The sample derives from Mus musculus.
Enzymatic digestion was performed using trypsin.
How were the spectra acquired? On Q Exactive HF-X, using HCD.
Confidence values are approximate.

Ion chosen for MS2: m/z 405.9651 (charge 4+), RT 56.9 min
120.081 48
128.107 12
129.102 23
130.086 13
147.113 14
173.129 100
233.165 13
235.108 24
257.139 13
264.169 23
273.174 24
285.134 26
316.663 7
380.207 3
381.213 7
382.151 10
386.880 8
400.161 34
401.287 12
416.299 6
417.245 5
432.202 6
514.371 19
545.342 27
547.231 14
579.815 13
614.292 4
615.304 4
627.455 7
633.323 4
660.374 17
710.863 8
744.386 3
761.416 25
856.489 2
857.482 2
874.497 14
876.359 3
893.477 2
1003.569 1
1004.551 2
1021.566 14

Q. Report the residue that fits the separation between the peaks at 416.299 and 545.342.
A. The interval measures 129.043 and matches glutamate (E), residue mass 129.043.

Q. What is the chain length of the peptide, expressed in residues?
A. Length: 13 residues.

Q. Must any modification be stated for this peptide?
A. No, none.

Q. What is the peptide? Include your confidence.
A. TVDFHFLTDERIK (secure, 99%)

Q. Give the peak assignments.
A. 120.081 (imm F) | 129.102 (y1-H2O) | 130.086 (y1-NH3) | 147.113 (y1) | 173.129 (a2) | 257.139 (internal-FH-CO) | 264.169 (y4-H2O++) | 273.174 (y4++) | 285.134 (internal-FH) | 381.213 (y6++) | 386.880 (y9+++) | 400.161 (internal-DFH) | 416.299 (y3) | 432.202 (internal-FHF) | 545.342 (y4) | 547.231 (internal-DFHF) | 579.815 (y9++) | 660.374 (y5) | 710.863 (y11++) | 744.386 (y6-NH3) | 761.416 (y6) | 856.489 (y7-H2O) | 857.482 (y7-NH3) | 874.497 (y7) | 1004.551 (y8-NH3) | 1021.566 (y8)

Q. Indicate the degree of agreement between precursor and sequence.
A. The calculated value is m/z 405.9650, and the resulting error is +0.3 ppm.

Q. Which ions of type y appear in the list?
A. y1, y3, y4, y5, y6, y7, y8, y9 and y11.